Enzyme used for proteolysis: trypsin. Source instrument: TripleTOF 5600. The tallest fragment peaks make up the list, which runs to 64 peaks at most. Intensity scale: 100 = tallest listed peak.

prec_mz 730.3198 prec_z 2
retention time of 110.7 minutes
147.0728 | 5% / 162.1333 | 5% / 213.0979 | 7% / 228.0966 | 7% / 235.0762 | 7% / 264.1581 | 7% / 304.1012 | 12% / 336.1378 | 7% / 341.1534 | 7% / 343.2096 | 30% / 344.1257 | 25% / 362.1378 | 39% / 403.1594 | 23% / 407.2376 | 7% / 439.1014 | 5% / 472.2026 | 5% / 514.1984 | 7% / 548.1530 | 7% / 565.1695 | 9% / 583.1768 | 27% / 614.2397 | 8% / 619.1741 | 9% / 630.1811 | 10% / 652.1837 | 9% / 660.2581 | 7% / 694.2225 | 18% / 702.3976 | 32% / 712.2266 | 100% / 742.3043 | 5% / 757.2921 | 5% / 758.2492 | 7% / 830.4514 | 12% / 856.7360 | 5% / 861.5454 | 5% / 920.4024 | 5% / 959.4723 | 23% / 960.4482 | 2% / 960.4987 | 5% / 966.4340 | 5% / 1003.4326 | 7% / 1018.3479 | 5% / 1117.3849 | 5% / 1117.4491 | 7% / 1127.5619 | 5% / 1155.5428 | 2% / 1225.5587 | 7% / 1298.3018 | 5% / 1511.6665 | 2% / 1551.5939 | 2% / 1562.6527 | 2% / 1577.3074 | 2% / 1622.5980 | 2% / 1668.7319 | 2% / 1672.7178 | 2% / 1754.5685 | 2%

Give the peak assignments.
ion	m/z
b2+	235.0762
b3-H3PO4+	304.1012
y3+	343.2096
b4-H3PO4+	403.1594
b5+	630.1811
b6-H3PO4+	660.2581
y6+	702.3976
b6+	758.2492
y7+	830.4514
b8+	1018.3479
b9+	1117.4491
y10-H3PO4+	1127.5619
y10+	1225.5587

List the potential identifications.
#1 SM[+15.9949]S[+79.9663]VEQPYVPAR, very strong, 98%

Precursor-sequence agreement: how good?
+2.5 ppm, based on a calculated m/z of 730.3180.